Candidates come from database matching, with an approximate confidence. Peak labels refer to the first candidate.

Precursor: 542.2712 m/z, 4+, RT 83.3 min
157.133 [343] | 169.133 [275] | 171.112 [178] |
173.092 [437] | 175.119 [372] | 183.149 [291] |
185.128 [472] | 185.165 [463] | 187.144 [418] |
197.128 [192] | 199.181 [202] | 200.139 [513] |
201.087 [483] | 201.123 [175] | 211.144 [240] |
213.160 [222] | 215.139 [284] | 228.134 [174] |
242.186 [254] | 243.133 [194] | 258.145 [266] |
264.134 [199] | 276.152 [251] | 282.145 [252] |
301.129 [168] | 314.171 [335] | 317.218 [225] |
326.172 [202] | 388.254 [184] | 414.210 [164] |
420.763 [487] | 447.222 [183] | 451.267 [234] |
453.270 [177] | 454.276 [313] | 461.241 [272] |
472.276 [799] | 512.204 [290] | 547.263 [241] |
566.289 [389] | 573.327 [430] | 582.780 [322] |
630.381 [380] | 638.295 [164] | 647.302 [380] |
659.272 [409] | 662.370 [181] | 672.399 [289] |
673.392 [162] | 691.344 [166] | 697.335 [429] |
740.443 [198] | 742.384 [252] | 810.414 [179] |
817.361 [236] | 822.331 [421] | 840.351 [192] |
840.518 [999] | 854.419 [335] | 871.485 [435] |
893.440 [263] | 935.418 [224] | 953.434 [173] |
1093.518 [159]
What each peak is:
317.218: y3
454.276: y4
662.370: y6
893.440: y8
447.222: y8++
1093.518: y10
547.263: y10++
582.780: y11++
647.302: y12++
185.128: b2
314.171: b3
461.241: b4
242.186: y2-H2O
638.295: y12-H2O++
157.133: a2
Proposed sequence: LAEFPTTIEAAEAC[+57.0215]HAHGIK
Probability correct: 99%
Formula: C95H148N26O30S
Calculated mass: 2165.0575 Da
Precursor mass error: -0.9 ppm
Cleavages seen: 10 of 19
Precursor neutral mass: 2165.056 Da
Residues whose order the peaks leave open: L1-A2, P5-I8, A11-E12, A13-C14, H15-A16, G18-K20

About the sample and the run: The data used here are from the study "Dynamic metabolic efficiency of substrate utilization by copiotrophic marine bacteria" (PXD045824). The study's record names Alteromonas macleodii and Ruegeria pomeroyi DSS-3. Conditions of this sample: strain: DSS-3; material: cells; medium: acetate. Peptides were produced with trypsin as the protease. The mass spectrometer was Orbitrap Fusion.